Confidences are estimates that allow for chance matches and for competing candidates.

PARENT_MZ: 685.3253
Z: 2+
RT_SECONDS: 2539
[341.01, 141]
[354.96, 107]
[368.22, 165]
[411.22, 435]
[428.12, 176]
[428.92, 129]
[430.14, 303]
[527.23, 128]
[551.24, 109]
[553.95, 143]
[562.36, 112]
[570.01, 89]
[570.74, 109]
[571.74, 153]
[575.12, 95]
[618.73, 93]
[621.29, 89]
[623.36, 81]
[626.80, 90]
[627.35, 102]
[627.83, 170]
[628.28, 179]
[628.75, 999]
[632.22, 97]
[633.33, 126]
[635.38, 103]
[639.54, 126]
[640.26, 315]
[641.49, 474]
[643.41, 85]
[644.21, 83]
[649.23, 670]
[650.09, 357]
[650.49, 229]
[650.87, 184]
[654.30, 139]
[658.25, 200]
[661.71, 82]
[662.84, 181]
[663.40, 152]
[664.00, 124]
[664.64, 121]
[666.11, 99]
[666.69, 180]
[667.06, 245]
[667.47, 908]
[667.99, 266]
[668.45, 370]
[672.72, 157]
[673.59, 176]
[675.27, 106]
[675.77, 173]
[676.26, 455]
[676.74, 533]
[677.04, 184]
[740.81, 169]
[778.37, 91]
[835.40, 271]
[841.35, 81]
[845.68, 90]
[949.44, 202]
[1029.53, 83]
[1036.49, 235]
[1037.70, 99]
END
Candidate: YGLSNGESGGMLGK
How sure: confident, 99%
Alternative assignments: none in contention
Mods: none
Calculated mass: 1368.6344 Da
Mass error: +1.2 ppm
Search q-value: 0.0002
Precursor neutral mass: 1368.636 Da
Stretches of unproven order: Y1-L3, G9-K14
Fragment assignments: 430.14 y4-H2O; 562.36 y6; 649.23 y7; 650.09 y7 iso1; 676.74 parent-H2O^2; 778.37 y8; 835.40 y9; 949.44 y10; 1036.49 y11

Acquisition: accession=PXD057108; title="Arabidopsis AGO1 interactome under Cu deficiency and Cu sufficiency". Source organism: Arabidopsis thaliana. Sample details: strain: Col-0; material: seedlings; time: 12 days growth; extract: Strep-Tactin affinity purification of TST-AGO1 complexes. Enzyme used for proteolysis: trypsin. How were the spectra acquired? On Orbitrap Fusion, using CID. Fragment m/z values are accurate only to about 0.5.